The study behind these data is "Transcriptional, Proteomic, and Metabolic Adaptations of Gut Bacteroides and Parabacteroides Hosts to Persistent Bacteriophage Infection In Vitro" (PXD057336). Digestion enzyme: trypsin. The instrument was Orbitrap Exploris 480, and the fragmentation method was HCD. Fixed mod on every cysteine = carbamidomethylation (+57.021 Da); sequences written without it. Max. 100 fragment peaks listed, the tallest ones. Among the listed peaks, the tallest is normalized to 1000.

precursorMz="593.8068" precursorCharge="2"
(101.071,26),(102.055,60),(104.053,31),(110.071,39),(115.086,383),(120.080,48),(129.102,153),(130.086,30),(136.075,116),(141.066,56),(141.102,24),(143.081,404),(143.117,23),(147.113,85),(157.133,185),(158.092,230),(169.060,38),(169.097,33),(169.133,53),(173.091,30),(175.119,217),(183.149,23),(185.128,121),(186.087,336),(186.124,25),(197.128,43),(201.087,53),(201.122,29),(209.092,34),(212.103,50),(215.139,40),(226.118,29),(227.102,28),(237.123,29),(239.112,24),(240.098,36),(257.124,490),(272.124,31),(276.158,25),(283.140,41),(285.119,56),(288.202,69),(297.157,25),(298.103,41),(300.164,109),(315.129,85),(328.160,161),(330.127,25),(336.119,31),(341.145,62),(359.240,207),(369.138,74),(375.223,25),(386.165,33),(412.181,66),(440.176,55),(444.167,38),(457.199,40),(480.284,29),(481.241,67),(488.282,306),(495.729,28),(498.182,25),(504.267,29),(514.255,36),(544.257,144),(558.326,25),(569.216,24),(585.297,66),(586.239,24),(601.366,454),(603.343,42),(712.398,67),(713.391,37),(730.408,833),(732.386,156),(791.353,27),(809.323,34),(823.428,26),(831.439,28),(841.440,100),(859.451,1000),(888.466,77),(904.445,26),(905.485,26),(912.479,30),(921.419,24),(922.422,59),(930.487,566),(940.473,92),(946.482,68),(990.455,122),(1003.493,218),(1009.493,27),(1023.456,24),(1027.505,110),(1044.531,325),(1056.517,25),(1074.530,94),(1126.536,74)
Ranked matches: {"AANAEELEALR": 0.99}
PTMs: none; Calculated mass: 1185.5990 Da; Precursor mass error: +0.1 ppm; Share of listed intensity explained: 66%; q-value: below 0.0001
Identified fragments: 859.451 (y7), 730.408 (y6), 930.487 (y8), 257.124 (b3), 601.366 (y5), 143.081 (b2), 115.086 (a2), 186.087 (int AN), 1044.531 (y9), 488.282 (y4), 158.092 (y1-NH3), 175.119 (y1), 359.240 (y3), 328.160 (b4), 1027.505 (y9-NH3), 300.164 (a4), 841.440 (y7-H2O), 315.129 (int NAE), 288.202 (y2), 712.398 (y6-H2O), 585.297 (p-NH3(2+)), 102.055 (immonium E), 440.176 (b5-NH3), 201.087 (int AE), 457.199 (b5), 514.255 (y9-NH3(2+)), 240.098 (b3-NH3), 386.165 (int ANAE), 173.091 (int AE-CO), 912.479 (y8-H2O), 330.127 (int AEE), 569.216 (b6-NH3), 239.112 (b3-H2O)
Likely co-fragmented peptide: LADGVEVEVEK [z=2] - 147.113 (y1), 185.128 (b2), 375.223 (y3), 504.267 (y4), 831.439 (y7), 888.466 (y8), 1003.493 (y9), 1074.530 (y10)